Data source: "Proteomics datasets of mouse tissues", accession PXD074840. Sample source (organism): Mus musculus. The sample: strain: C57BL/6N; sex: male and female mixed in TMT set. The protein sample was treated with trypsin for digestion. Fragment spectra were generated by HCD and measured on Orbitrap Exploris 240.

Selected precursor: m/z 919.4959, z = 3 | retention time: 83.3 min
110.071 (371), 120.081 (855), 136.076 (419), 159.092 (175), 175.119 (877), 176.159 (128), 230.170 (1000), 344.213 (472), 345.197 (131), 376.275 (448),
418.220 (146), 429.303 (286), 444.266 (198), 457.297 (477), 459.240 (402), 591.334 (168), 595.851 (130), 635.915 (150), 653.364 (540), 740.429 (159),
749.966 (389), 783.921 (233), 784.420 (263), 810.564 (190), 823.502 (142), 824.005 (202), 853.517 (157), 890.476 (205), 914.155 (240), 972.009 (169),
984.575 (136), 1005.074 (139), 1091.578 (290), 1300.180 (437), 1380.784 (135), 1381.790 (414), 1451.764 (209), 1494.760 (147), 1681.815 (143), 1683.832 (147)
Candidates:
1) (+229.16)-NDFNLK(+229.16)DFNVGGYIQAVLDR, probability 90%
Modified residues: a TMT 6/10/11-plex tag on the N-terminus and a TMT 6/10/11-plex tag on K6; Elemental formula: C119[13C]8H196N30[15N]2O36; Monoisotopic mass: 2755.4699 Da; Share of listed intensity explained: 51%; Neutral mass: 2755.466 Da
Marked peaks: 230.170 cleaved tag, 175.119 y1+, 120.081 immonium F, 653.364 b7++, 344.213 b1+, 136.076 immonium Y, 459.240 b2+, 1091.578 y10+, 784.420 b9++ iso1, 783.921 b9++, 1451.764 y13+, 890.476 b12++, 972.009 b13++, 595.851 b6++